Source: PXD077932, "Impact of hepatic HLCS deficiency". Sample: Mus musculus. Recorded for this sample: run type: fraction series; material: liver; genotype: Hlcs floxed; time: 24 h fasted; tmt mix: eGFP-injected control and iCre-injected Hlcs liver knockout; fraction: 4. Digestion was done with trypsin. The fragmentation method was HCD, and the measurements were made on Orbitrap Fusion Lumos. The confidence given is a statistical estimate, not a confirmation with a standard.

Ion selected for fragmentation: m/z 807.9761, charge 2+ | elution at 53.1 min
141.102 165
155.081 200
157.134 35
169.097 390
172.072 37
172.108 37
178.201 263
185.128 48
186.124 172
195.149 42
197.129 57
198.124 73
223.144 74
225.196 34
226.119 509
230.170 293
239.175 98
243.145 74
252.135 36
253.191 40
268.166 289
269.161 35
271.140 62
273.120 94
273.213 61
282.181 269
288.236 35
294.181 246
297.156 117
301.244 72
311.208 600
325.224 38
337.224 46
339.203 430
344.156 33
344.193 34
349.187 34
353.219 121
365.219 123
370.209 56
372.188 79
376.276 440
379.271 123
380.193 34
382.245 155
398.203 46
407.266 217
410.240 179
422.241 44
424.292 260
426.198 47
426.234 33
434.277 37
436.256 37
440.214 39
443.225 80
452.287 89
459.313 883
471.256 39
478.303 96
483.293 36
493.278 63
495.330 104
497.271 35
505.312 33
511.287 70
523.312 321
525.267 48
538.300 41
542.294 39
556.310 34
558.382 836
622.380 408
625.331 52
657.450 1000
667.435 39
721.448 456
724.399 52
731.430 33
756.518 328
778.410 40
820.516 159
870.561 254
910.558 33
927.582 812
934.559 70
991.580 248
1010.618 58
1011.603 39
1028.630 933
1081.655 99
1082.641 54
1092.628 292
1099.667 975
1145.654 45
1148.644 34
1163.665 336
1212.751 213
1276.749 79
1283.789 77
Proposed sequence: LGPALATGNVVVM(ox)K(tmt)
How sure: 99%
Modifications: oxidation on M13 and a TMT 6/10/11-plex tag on K14; Elemental formula: C69[13C]4H128N17[15N]O20S; Calculated monoisotopic mass: 1613.9378 Da; Intensity explained: 71%; Backbone bonds with an ion: 10 of 13; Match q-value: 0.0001
Explained peaks: 376.276 [y1] | 523.312 [y2] | 622.380 [y3] | 721.448 [y4] | 820.516 [y5] | 934.559 [y6] | 991.580 [y7] | 1163.665 [y9] | 1276.749 [y10] | 268.166 [b3] | 339.203 [b4] | 452.287 [b5] | 459.313 [y2-64] | 558.382 [y3-64] | 657.450 [y4-64] | 756.518 [y5-64] | 870.561 [y6-64] | 927.582 [y7-64] | 1028.630 [y8-64] | 538.300 [y8-17^2] | 1099.667 [y9-64] | 1145.654 [y9-18] | 1212.751 [y10-64] | 1283.789 [y11-64] | 434.277 [b5-18] | 505.312 [b6-18] | 778.410 [b9-17] | 311.208 [a4] | 424.292 [a5] | 226.119 [internal GPA] | 271.140 [internal GNV] | 273.120 [internal TGN] | 282.181 [internal PAL] | 344.156 [internal ATGN] | 353.219 [internal PALA] | 370.209 [internal GNVV] | 372.188 [internal TGNV] | 511.287 [internal PALATG] | 230.170 [cleaved tag]